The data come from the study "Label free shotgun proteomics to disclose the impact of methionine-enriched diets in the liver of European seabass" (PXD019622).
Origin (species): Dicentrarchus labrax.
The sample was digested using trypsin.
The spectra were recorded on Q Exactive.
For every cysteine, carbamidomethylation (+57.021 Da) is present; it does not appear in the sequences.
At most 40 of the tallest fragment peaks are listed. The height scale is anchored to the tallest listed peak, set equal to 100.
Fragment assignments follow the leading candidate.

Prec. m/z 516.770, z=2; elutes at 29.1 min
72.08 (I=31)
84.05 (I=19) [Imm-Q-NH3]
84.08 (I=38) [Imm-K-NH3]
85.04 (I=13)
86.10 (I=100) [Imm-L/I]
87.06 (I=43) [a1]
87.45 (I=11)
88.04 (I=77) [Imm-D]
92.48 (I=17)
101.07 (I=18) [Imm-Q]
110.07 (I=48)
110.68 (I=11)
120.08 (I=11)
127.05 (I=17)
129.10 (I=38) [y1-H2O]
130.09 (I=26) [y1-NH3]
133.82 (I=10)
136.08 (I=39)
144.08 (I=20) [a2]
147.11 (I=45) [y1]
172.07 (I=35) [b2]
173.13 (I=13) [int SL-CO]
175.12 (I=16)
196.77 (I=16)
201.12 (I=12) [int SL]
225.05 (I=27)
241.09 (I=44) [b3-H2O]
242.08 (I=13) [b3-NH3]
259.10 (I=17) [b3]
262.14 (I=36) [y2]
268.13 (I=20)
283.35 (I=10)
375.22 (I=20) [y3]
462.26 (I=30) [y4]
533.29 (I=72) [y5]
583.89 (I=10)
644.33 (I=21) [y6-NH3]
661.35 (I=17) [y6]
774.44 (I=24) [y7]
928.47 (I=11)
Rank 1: NGSLQASLDK (very strong, 99%)
Modifications: none; Formula: C42H73N13O17; Calculated mass: 1031.5247 Da; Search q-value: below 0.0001; Stretches of unproven order: N1-G2